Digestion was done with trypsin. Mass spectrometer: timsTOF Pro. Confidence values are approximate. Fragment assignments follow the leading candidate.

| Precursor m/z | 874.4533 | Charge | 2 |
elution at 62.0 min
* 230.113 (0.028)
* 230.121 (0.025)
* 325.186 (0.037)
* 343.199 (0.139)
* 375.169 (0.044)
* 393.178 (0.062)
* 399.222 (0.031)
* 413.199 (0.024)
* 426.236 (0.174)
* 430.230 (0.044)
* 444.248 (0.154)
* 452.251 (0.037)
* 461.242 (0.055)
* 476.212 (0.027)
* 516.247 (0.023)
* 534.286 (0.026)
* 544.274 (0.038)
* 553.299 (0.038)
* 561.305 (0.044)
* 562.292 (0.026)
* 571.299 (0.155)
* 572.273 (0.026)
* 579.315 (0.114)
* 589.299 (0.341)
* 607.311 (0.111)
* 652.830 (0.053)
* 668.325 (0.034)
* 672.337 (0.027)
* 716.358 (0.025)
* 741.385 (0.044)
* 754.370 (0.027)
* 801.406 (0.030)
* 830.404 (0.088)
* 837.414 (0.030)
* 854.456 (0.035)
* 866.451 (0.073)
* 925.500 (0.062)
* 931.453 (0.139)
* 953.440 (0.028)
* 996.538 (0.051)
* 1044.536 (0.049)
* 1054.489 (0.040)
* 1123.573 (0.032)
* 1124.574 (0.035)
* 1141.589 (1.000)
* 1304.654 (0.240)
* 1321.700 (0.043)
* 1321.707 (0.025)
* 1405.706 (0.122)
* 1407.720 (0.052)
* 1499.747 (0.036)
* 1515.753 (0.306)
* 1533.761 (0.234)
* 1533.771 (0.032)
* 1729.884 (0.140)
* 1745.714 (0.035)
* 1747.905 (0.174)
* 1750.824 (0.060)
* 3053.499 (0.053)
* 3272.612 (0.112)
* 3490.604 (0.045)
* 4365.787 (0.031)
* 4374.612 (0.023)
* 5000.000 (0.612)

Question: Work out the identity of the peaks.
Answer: 452.251 (y4), 553.299 (y5 +T), 716.358 (y6 +Y), 830.404 (y7 +N), 931.453 (y8 +T), 1044.536 (y9 +L), 1141.589 (y10 +P), 571.299 (y10^2), 1304.654 (y11 +Y), 652.830 (y11^2), 1405.706 (y12 +T), 1533.761 (y13 +Q), 343.199 (b3 +TIQ), 444.248 (b4 +T), 607.311 (b5 +Y), 1123.573 (y10-H2O), 1124.574 (y10-NH3), 562.292 (y10-H2O^2), 1515.753 (y13-H2O), 325.186 (b3-H2O), 426.236 (b4-H2O), 589.299 (b5-H2O), 579.315 (a5), 230.113 (int. QT), 375.169 (int. QTY-H2O), 393.178 (int. QTY)

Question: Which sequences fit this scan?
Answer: TIQTYPLTNYTFGTK, probability 0.99

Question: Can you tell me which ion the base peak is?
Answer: m/z 1141.589 is y10: the last 10 residues (PLTNYTFGTK), charge 1+.

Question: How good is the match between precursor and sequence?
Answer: Compared with the calculated m/z (874.4487), the error amounts to +5.3 ppm.

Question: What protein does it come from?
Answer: Cleavage and polyadenylation specificity factor subunit 5 (EDS130_LOCUS11585, A0A814C848, Adineta ricciae), residues 91 to 105 (other genes whose proteins hold it: 4).